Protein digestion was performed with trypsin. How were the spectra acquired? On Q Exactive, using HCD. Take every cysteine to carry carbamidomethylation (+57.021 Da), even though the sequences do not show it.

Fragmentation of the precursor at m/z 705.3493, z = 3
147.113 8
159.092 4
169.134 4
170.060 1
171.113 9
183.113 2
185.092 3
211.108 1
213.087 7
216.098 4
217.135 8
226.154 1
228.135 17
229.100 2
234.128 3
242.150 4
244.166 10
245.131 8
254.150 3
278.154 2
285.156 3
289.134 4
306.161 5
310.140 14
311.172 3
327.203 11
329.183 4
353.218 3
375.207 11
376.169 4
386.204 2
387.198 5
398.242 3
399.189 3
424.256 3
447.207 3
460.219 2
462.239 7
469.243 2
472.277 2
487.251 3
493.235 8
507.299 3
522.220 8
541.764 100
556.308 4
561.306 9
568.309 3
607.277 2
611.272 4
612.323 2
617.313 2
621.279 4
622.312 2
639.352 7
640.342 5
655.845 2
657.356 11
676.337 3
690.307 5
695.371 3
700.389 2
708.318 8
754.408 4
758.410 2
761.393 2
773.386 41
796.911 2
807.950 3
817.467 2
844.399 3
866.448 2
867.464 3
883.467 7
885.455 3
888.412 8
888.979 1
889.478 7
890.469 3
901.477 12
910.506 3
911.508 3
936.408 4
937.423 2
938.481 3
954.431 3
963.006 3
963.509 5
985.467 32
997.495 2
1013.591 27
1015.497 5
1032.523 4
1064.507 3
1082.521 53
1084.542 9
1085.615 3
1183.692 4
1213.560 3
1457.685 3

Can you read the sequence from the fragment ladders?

Precursor record: m/z 705.3493 | charge 3+ | neutral mass 2113.026 Da.

From a start of water plus a proton (19.018), the y ions read from the C-terminal end:
y1 147.113: +128.095 = K
y2 278.154: +131.041 = M
y3 375.207: +97.053 = P
y4 462.239: +87.032 = S
y5 561.306: +99.067 = V
y6 676.337: +115.031 = D
y7 773.386: +97.049 = P
y8 888.412: +115.026 = D
y9 985.467: +97.055 = P
y10 1082.521: +97.054 = P
y11 1213.560: +131.039 = M
y13 1457.685: +244.125 = a gap, perhaps F + P, or L/I + M
Last y -> MH+ (whole peptide): 656.35 = a stretch that the mass alone does not identify

b series, read from the N-terminus, beginning at a proton (1.007):
b2 171.113: +170.106 = a gap, perhaps A + V, or G + L/I
b3 242.150: +71.037 = A
b4 329.183: +87.033 = S
b6 556.308: +227.125 = a gap, perhaps A + R, or L/I + N, or Q + V
b7 657.356: +101.048 = T
b8 754.408: +97.052 = P
b9 901.477: +147.069 = F
b10 1032.523: +131.046 = M

What the steps support is [gap 170.106]AS[gap 227.125]TPFMPPDPDVSPMK; they leave the rest open.

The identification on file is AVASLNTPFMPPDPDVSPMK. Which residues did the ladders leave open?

- AV: calculated 170.106, observed 170.106
- LN: calculated 227.127, observed 227.125
Calculated mass 2113.022 Da; observed 2113.026 Da.

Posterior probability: 99%
Ion assignments:
147.113 → y1+
171.113 → b2+
185.092 → internal SP
213.087 → internal PD
216.098 → internal NT
217.135 → internal PF-CO
228.135 → internal LN
229.100 → internal MP
242.150 → b3+
245.131 → internal PF
278.154 → y2+
310.140 → internal PPD
311.172 → b4-H2O+
329.183 → b4+
375.207 → y3+
376.169 → internal PFM
386.204 → internal ASLN
387.198 → y7++
399.189 → internal PDVS
424.256 → b5-H2O+
460.219 → internal NTPF
462.239 → y4+
493.235 → y9++
522.220 → internal PPDPD
541.764 → y10++
556.308 → b6+
561.306 → y5+
611.272 → internal PDPDVS
639.352 → b7-H2O+
657.356 → b7+
676.337 → y6+
754.408 → b8+
773.386 → y7+
883.467 → b9-H2O+
888.412 → y8+
901.477 → b9+
985.467 → y9+
1015.497 → b10-NH3+
1032.523 → b10+
1064.507 → y10-H2O+
1082.521 → y10+
1213.560 → y11+
1457.685 → y13+